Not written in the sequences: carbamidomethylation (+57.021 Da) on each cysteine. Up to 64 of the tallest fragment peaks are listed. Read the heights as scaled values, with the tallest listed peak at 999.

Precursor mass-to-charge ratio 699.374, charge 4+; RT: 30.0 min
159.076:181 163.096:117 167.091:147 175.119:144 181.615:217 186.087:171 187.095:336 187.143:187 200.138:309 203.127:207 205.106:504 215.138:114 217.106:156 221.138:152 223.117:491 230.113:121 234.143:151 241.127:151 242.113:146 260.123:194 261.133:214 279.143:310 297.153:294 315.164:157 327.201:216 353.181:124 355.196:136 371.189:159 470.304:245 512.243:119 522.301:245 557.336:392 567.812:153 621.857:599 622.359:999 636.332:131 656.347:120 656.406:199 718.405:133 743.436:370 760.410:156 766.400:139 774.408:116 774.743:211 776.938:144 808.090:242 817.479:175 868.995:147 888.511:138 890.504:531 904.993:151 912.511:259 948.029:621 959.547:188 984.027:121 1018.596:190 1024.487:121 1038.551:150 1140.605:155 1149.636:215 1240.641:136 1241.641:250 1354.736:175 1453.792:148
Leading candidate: TGTITTFKDAHNMKVMKFSVSPVVR 0.99
Modifications: none
Theoretical neutral mass: 2793.4670 Da
Bond coverage: 11 of 24
Taxon: Drosophila melanogaster
Measured neutral mass: 2793.467 Da
Annotated peaks: y_8 890.50 | y_5 557.34 | y_7 743.44 | y_4 470.30 | y_10 1149.64 | y_20³⁺ iso1 774.74 | y_6 656.41 | b_3 260.12 | y_9 1018.60 | b_2 159.08 | internal SVSP 371.19 | internal KDA 315.16 | b_3-H2O 242.11 | y_1 175.12 | b_4-H2O 355.20 | y_20³⁺ 774.41

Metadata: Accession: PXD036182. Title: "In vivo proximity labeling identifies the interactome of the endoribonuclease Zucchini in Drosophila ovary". This one is from Drosophila melanogaster. The sample: material: ovary; extract: streptavidin-enriched biotinylated peptides. Proteolysis: trypsin. Instrument: Orbitrap Eclipse (fragmentation by HCD).